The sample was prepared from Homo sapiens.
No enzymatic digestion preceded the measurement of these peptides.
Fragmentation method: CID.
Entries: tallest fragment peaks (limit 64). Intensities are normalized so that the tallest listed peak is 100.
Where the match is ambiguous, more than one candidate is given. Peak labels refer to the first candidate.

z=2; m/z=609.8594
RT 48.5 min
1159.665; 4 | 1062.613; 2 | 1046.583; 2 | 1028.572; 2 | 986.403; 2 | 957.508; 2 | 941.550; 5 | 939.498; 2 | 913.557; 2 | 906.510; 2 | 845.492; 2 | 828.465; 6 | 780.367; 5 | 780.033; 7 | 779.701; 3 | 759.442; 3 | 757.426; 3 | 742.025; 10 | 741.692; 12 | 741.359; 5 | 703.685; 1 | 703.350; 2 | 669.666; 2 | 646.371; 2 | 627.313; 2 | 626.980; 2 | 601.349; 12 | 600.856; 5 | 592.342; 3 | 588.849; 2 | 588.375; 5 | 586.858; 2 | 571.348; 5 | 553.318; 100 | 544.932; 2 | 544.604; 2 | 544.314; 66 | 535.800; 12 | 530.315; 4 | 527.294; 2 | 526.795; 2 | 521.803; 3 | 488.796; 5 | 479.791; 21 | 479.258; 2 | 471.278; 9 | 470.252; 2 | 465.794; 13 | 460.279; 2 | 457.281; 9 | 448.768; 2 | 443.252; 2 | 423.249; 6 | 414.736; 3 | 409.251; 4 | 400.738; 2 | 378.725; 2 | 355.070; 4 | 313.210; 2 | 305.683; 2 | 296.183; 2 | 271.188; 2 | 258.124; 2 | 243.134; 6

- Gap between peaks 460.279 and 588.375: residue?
  The match is lysine (K): gap 128.096, residue mass 128.095.

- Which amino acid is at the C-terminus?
  L/I, leucine or isoleucine.

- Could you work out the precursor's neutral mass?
  1217.704 Da, the result of (m/z minus 1.00728) times 2.

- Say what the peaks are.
  759.442: y6 | 906.510: y7 | 1062.613: y8 | 313.210: b2 | 460.279: b3 | 588.375: b4 | 845.492: b6 | 423.249: b6 2+ | 479.791: b7 2+ | 544.314: b8 2+ | 243.134: y2-H2O | 296.183: b2-NH3 | 443.252: b3-NH3 | 571.348: b4-NH3 | 757.426: b5-NH3 | 378.725: b5-H2O 2+ | 828.465: b6-NH3 | 414.736: b6-NH3 2+ | 941.550: b7-NH3 | 471.278: b7-NH3 2+ | 535.800: b8-NH3 2+ | 600.856: precursor-H2O 2+ | 601.349: precursor-NH3 2+ | 258.124: internal-WA

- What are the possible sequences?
  RRFKWAIEL (0.99)

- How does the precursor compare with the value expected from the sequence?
  Error in ppm: +0.8 (calculated m/z 609.8589).